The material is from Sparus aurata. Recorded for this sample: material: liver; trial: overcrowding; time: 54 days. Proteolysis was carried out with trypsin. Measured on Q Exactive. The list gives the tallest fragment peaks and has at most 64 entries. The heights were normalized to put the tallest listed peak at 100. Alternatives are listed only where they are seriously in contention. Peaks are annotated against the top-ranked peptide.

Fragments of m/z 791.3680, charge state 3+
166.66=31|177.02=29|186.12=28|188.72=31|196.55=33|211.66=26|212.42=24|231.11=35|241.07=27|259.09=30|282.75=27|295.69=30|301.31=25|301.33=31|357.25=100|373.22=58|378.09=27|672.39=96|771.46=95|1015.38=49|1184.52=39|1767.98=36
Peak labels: 357.25 is y3 +PIK | 672.39 is y6 +SLD | 771.46 is y7 +V | 1015.38 is b8
Sequences that fit: {"YKGDEDC(cam)FEESQLVSLDPIK": "uncertain, 60%"}